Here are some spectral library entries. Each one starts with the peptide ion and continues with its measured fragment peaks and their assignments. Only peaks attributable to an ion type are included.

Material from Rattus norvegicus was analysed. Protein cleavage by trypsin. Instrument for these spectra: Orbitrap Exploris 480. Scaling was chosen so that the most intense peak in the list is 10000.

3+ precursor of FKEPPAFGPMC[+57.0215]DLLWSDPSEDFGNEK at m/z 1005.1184
  120.081	2462 immonium F
  129.102	4087 y1-H2O
  141.102	408 internal PA-CO
  147.113	504 y1
  155.081	440 internal GP
  159.092	4408 immonium W
  169.097	636 internal PA
  185.092	553 internal PS
  195.113	384 internal PP
  258.145	475 y2-H2O
  266.150	630 internal PPA
  276.065	480 internal C[+57.0215]D
  276.171	1064 b2
  300.171	456 internal LW
  389.147	840 internal C[+57.0215]DL
  390.199	500 y3
  405.214	1251 b3
  429.161	689 internal DPSE
  447.219	1453 y4
  504.160	625 internal PMC[+57.0215]D
  594.289	2015 y5
  670.355	594 b6
  709.316	1341 y6
  817.422	744 b7
  838.354	372 y7
  874.448	667 b8
  925.388	929 y8
  1022.443	10000 y9
  1137.465	1478 y10
  1224.501	3522 y11
  1377.597	688 b12
  1410.583	2094 y12
  1462.688	511 a13
  1490.678	1506 b13
  1523.667	431 y13
  1603.758	722 b14
Assignment confidence: 99%

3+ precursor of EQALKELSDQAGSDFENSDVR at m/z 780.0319
  120.081	4751 immonium F
  129.066	3872 internal AG
  175.119	3066 y1
  200.103	719 internal QA
  203.066	1263 internal SD
  230.113	625 a2
  240.098	4910 b2-H2O
  244.093	1209 internal DQ
  258.108	2203 b2
  274.187	9023 y2
  277.155	767 b5-NH3^2+
  311.135	5630 b3-H2O
  329.145	1732 b3
  331.125	1301 internal SDQ
  389.214	703 y3
  424.219	1473 b4-H2O
  458.263	679 internal KELS
  476.247	1218 y4
  590.287	4358 y5
  681.357	1554 b6-H2O
  699.367	787 b6
  719.332	5962 y6
  794.442	1881 b7-H2O
  812.454	897 b7
  866.399	6544 y7
  881.472	678 b8-H2O
  981.425	4182 y8
  996.502	1823 b9-H2O
  1014.509	1249 b9
  1068.459	3794 y9
  1125.480	10000 y10
  1196.516	3853 y11
  1307.543	720 y12-NH3
Assignment confidence: 99%

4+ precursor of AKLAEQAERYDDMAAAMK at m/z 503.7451
  129.102	10000 y1-H2O
  136.076	3330 immonium Y
  147.113	5493 y1
  200.140	1871 b2
  278.153	1920 y2
  349.190	1228 y3
  420.227	2009 y4
  491.267	1523 y5
  997.547	7217 b9
  1371.604	883 y12
  1390.655	2131 b12
Assignment confidence: 99%